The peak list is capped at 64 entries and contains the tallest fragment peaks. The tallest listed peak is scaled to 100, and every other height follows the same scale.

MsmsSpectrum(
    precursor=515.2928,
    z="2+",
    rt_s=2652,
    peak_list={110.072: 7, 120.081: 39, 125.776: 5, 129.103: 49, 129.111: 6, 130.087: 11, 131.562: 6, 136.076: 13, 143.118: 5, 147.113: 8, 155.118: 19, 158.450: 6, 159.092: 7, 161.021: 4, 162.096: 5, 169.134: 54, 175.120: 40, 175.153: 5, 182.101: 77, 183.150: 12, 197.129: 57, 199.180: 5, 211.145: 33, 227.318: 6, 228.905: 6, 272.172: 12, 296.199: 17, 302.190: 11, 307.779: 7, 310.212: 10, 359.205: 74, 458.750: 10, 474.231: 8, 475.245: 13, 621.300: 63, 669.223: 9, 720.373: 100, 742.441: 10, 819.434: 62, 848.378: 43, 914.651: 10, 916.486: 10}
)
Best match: LPVVFDSPR
Probability: 99%
Theoretical neutral mass: 1028.5655 Da | Error: +5.4 ppm | Cleavages seen: 8 of 8 | Precursor neutral mass: 1028.571 Da
Annotated peaks:
120.081 imm(F)
169.134 internal-PV-CO
175.120 y1
183.150 a2
197.129 internal-PV
211.145 b2
272.172 y2
296.199 internal-PVV
310.212 b3
359.205 y3
458.750 y8^2
474.231 y4
621.300 y5
720.373 y6
819.434 y7
916.486 y8

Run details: This sample is of Homo sapiens origin. Fragmentation was carried out by HCD.